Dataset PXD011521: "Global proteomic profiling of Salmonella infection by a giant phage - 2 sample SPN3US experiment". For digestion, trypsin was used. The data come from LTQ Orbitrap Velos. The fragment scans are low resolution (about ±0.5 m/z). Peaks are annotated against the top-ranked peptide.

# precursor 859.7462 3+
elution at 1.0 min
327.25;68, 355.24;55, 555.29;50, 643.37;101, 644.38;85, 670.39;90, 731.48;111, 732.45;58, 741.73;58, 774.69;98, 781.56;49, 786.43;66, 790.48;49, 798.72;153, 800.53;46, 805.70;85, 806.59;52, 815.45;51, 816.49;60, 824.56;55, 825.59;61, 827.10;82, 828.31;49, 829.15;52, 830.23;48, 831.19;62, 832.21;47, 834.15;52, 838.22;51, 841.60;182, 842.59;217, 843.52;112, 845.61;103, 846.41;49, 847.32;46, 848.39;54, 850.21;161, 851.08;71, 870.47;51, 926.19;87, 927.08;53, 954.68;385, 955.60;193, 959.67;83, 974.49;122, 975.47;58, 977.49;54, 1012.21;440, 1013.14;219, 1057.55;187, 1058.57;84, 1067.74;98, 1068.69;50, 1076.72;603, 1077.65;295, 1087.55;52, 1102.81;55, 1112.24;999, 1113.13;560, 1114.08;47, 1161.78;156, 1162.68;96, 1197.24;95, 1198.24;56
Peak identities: 731.48 = y7+; 974.49 = y10+; 1087.55 = y11+; 926.19 = y17++; 954.68 = y18++; 1012.21 = y19++; 1076.72 = y20++; 1112.24 = y21++; 1161.78 = y22++; 1197.24 = y23++; 798.72 = y23+++; 355.24 = b4+; 555.29 = b6+; 670.39 = b7+; 870.47 = b9+; 845.61 = y16-H2O++; 1067.74 = y20-H2O++; 732.45 = y7+ isotope; 975.47 = y10+ isotope
What it could be:
#1 IAAVAEDGE[+14.0157]PC[+57.0215]VTYIGADGAGHYVK - 85%
Chemical formula: C113H173N29O38S | Monoisotopic mass: 2576.2217 Da | Error: -1.9 ppm | Matched intensity: 46% | Backbone bonds with an ion: 11 of 24